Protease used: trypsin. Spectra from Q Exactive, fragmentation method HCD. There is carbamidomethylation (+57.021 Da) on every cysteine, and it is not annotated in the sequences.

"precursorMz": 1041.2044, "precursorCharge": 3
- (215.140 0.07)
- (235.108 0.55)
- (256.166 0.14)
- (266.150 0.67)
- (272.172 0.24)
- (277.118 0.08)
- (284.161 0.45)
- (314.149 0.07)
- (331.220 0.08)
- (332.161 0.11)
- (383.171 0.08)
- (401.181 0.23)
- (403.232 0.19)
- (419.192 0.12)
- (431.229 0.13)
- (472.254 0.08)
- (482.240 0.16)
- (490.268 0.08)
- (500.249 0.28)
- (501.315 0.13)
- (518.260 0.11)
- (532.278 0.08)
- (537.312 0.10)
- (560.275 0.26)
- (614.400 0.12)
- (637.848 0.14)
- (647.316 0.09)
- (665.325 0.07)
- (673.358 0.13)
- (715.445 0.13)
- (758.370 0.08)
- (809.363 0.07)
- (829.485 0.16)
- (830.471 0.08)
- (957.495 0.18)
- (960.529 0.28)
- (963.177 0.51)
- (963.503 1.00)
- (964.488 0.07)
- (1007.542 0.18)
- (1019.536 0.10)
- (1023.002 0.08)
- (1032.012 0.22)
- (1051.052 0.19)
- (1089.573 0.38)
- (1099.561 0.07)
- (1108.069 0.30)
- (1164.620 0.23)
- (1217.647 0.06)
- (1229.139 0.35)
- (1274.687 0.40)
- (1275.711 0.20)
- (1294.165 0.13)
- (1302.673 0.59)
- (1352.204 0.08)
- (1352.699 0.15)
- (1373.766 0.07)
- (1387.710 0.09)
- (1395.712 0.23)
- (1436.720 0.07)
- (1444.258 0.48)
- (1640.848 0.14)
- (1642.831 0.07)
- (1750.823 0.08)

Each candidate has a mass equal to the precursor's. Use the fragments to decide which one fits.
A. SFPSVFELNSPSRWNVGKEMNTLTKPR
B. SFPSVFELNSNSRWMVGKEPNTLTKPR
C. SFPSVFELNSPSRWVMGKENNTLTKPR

Candidate A: SFPSVFELNSPSRWNVGKEMNTLTKPR.

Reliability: confident, 99%
Fragment ions:
m/z 272.172: y2
m/z 501.315: y4
m/z 614.400: y5
m/z 715.445: y6
m/z 829.485: y7
m/z 960.529: y8
m/z 1089.573: y9
m/z 1274.687: y11
m/z 637.848: y11^2
m/z 1373.766: y12
m/z 1007.542: y17^2
m/z 1051.052: y18^2
m/z 1108.069: y19^2
m/z 1164.620: y20^2
m/z 1229.139: y21^2
m/z 1302.673: y22^2
m/z 1352.204: y23^2
m/z 1395.712: y24^2
m/z 1444.258: y25^2
m/z 235.108: b2
m/z 332.161: b3
m/z 419.192: b4
m/z 518.260: b5
m/z 665.325: b6
m/z 472.254: y8-17^2
m/z 1099.561: y19-17^2
m/z 1294.165: y22-17^2
m/z 314.149: b3-18
m/z 401.181: b4-18
m/z 500.249: b5-18
m/z 647.316: b6-18
m/z 490.268: a5
m/z 215.140: internal TL
m/z 266.150: internal PSV-18
m/z 277.118: internal FE
m/z 284.161: internal PSV
m/z 431.229: internal FPSV
m/z 560.275: internal PSVFE
m/z 673.358: internal PSVFEL
m/z 1352.699: y23^2 M+1